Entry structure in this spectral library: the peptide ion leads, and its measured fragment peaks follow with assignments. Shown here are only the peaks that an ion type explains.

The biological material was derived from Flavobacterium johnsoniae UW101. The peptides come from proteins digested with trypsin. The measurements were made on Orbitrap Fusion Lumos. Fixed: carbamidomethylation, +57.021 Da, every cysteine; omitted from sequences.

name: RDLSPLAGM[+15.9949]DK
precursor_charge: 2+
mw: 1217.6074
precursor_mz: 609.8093
{129.102, 12} = y1-H2O,
{130.086, 5} = y1-NH3,
{147.112, 10} = y1,
{244.128, 3} = y2-H2O,
{244.140, 1} = a2,
{262.139, 11} = y2,
{272.135, 5} = b2,
{285.156, 1} = b5++,
{345.176, 3} = y3-CH4SO,
{377.217, 1} = b7++,
{385.218, 2} = b3,
{402.198, 7} = y4-CH4SO,
{405.725, 1} = b8++,
{409.174, 1} = y3,
{444.256, 2} = a4,
{466.196, 5} = y4,
{472.251, 6} = b4,
{473.236, 5} = y5-CH4SO,
{537.232, 3} = y5,
{569.299, 8} = b5,
{577.811, 100} = prec-CH4SO++,
{600.806, 4} = prec-H2O++,
{601.303, 5} = prec-H2O++ isotope,
{654.392, 5} = a6,
{665.359, 1} = b6-NH3,
{682.387, 12} = b6,
{725.429, 6} = a7,
{747.369, 3} = y7,
{753.424, 13} = b7,
{782.452, 2} = a8,
{810.446, 11} = b8,
{893.481, 7} = b9-CH4SO,
{957.480, 4} = b9,
{1008.508, 13} = b10-CH4SO,
{1072.506, 5} = b10
Reliability: 0.99

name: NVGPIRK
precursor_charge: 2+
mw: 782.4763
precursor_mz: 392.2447
{86.096, 3} = imm(L/I),
{87.055, 3} = a1,
{101.107, 1} = imm(K),
{127.086, 12} = internal GP-CO,
{129.102, 11} = y1-H2O,
{130.086, 3} = y1-NH3,
{147.113, 2} = y1,
{155.081, 2} = internal GP,
{186.123, 79} = a2,
{197.092, 3} = b2-NH3,
{214.118, 13} = b2,
{257.178, 6} = y4++,
{268.165, 2} = internal GPI,
{285.689, 8} = y5++,
{303.213, 3} = y2,
{335.224, 3} = y6++,
{416.297, 2} = y3,
{424.266, 6} = internal GPIR,
{513.349, 15} = y4,
{553.346, 7} = y5-NH3,
{570.370, 100} = y5,
{669.438, 2} = y6
Reliability: 0.99

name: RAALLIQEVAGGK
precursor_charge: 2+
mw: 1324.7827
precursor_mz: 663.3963
{129.102, 63} = y1-H2O,
{130.086, 9} = y1-NH3,
{147.112, 24} = y1,
{186.123, 13} = y2-H2O,
{204.133, 32} = y2,
{258.108, 9} = internal QE,
{261.155, 81} = y3,
{319.720, 11} = b6++,
{332.192, 64} = y4,
{383.749, 12} = b7++,
{412.265, 5} = b4,
{431.260, 20} = y5,
{448.271, 20} = b8++,
{525.349, 33} = b5,
{560.302, 7} = y6,
{610.439, 9} = a6,
{638.433, 44} = b6,
{654.388, 6} = prec-H2O++,
{654.886, 24} = prec-NH3++,
{671.333, 6} = y7-NH3,
{688.359, 9} = y7,
{766.490, 25} = b7,
{801.445, 7} = y8,
{867.537, 17} = a8,
{878.505, 10} = b8-NH3,
{895.532, 100} = b8,
{914.528, 7} = y9,
{966.606, 20} = a9,
{994.601, 44} = b9,
{1037.642, 31} = a10,
{1048.614, 5} = b10-NH3,
{1065.636, 47} = b10,
{1094.663, 5} = a11,
{1095.661, 7} = a11 isotope,
{1122.655, 28} = b11,
{1151.687, 6} = a12,
{1169.690, 5} = y12,
{1179.679, 20} = b12
Reliability: 0.99

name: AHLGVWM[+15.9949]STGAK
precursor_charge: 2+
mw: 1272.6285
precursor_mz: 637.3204
{129.102, 15} = y1-H2O,
{130.086, 5} = y1-NH3,
{147.112, 15} = y1,
{181.108, 18} = a2,
{209.103, 100} = b2,
{212.102, 4} = internal TGA-H2O,
{230.113, 29} = internal TGA,
{275.170, 6} = y3,
{322.187, 32} = b3,
{376.219, 4} = y4,
{379.208, 6} = b4,
{463.249, 10} = y5,
{478.277, 4} = b5,
{546.289, 6} = y6-CH4SO,
{569.803, 8} = y11-CH4SO++,
{601.803, 5} = y11++,
{602.305, 5} = y11++ isotope,
{605.321, 6} = prec-CH4SO++,
{610.286, 6} = y6,
{732.367, 12} = y7-CH4SO,
{796.365, 10} = y7,
{888.457, 39} = y9-CH4SO,
{952.455, 34} = y9,
{1001.542, 40} = y10-CH4SO,
{1065.538, 27} = y10
Reliability: 0.99